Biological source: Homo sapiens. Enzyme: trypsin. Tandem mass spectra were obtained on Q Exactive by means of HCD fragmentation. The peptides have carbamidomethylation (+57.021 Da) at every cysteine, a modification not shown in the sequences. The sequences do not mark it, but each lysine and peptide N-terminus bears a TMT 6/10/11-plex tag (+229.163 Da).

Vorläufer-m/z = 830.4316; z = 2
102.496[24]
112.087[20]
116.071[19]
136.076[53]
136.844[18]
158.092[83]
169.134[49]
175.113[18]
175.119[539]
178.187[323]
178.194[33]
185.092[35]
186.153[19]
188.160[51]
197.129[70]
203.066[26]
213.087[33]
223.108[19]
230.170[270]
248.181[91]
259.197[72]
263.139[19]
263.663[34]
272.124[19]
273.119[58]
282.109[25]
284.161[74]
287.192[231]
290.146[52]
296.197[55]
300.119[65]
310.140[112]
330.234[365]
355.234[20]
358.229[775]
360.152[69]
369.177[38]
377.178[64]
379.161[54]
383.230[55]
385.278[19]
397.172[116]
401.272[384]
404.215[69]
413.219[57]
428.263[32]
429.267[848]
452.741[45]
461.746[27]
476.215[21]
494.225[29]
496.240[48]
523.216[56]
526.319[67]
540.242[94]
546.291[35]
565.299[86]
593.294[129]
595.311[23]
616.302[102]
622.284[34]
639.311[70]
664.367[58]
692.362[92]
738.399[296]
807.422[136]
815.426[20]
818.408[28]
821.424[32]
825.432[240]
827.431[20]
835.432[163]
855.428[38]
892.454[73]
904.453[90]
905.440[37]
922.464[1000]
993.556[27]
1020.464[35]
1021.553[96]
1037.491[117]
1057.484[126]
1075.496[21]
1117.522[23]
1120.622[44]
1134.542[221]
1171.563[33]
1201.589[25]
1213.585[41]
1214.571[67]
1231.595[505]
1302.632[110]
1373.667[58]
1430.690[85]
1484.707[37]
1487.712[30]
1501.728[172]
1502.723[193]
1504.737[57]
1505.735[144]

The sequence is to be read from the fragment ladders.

Charge 2+ and m/z 830.4316 put the neutral mass of the precursor at 1658.849 Da.

y series, reading in from the C-terminus, initial value water plus a proton (19.018):
y1 175.119: +156.101 = R
y2 290.146: +115.027 = D
y3 377.178: +87.032 = S
y4 540.242: +163.064 = Y
y5 639.311: +99.069 = V
y7 835.432: +196.121 = a gap that may be P + V (this step gives no order)
y8 922.464: +87.032 = S
y9 1037.491: +115.027 = D
y10 1134.542: +97.051 = P
y11 1231.595: +97.053 = P
y12 1302.632: +71.037 = A
y13 1373.667: +71.035 = A
From the last y ion up to MH+: 286.19 = G with the terminal +229.16

In the b series, reading runs from the N-terminus and begins at a proton (1.007):
b1 287.192: +286.185 = G with the terminal +229.16
b2 358.229: +71.037 = A
b3 429.267: +71.038 = A
b4 526.319: +97.052 = P
b6 738.399: +212.080 = a gap that may be D + P (this step gives no order)
b7 825.432: +87.033 = S
b9 1021.553: +196.121 = a gap that may be P + V (this step gives no order)
b10 1120.622: +99.069 = V

The steps fix GAAPPDS[gap 196.121]VYSDR, where a mass stands for residues that they leave open.

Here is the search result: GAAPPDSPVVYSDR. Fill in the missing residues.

The gap of 196.121 is PV, calculated 196.121.
Total: 1658.847 Da calculated, 1658.849 Da from the precursor.

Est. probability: 99%
Peak identities:
112.087 → immonium R-17
136.076 → immonium Y
158.092 → y1-17
169.134 → int(PV-28)
175.119 → y1
185.092 → int(SP)
197.129 → int(PV)
203.066 → int(DS)
213.087 → int(PD)
230.170 → whole tag
259.197 → a1
263.139 → int(VY)
273.119 → y2-17
282.109 → int(PDS-18)
284.161 → int(SPV)
287.192 → b1
290.146 → y2
296.197 → int(PVV)
300.119 → int(PDS)
310.140 → int(PPD)
330.234 → a2
358.229 → b2
360.152 → y3-17
377.178 → y3
383.230 → int(SPVV)
397.172 → int(PPDS)
401.272 → a3
429.267 → b3
494.225 → int(PPDSP)
496.240 → int(PDSPV)
523.216 → y4-17
526.319 → b4
540.242 → y4
546.291 → int(PVVYS)
593.294 → int(PPDSPV)
595.311 → int(PDSPVV)
616.302 → y11^2
622.284 → y5-17
639.311 → y5
738.399 → b6
807.422 → b7-18
818.408 → y7-17
821.424 → p-18^2
825.432 → b7
835.432 → y7
904.453 → y8-18
905.440 → y8-17
922.464 → y8
993.556 → a9
1020.464 → y9-17
1021.553 → b9
1037.491 → y9
1117.522 → y10-17
1120.622 → b10
1134.542 → y10
1213.585 → y11-18
1214.571 → y11-17
1231.595 → y11
1302.632 → y12
1373.667 → y13